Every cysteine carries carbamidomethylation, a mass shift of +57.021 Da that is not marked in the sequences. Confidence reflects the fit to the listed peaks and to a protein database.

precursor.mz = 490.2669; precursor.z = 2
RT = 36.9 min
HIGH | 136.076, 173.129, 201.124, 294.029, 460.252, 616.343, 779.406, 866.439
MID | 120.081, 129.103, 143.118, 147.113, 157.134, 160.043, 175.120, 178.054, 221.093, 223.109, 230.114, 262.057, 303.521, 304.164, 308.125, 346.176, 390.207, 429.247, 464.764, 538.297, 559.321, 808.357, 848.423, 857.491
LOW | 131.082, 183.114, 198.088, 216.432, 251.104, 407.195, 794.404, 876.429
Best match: ISYGVGVER
Confidence: firm
Modifications: none | Formula: C43H70N12O14 | Precursor mass error: +5.9 ppm | Intensity explained: 76% | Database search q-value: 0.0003
Annotated peaks: y8 = 866.44, y7 = 779.41, immonium Y = 136.08, y6 = 616.34, y4 = 460.25, a2 = 173.13, b2 = 201.12, y5 = 559.32, y1 = 175.12, int. YG = 221.09, int. SY-CO = 223.11, y8-H2O = 848.42, y2 = 304.16, int. SYG = 308.13, b3-H2O = 346.18, y7++ = 390.21, int. SYGV = 407.20, b2-H2O = 183.11, int. SY = 251.10

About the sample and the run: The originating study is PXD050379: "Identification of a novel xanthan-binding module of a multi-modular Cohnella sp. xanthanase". Origin (species): Cohnella sp. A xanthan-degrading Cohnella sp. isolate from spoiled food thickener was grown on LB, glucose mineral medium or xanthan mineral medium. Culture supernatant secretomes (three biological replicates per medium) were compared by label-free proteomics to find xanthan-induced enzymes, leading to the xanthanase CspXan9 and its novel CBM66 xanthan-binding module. Conditions of this sample: strain: 56 VKM B-36720; genome: JAZDQE000000000; material: culture supernatant (secretome); extract: in-gel tryptic digest. Enzyme: trypsin. Measured on Q Exactive HF (HCD).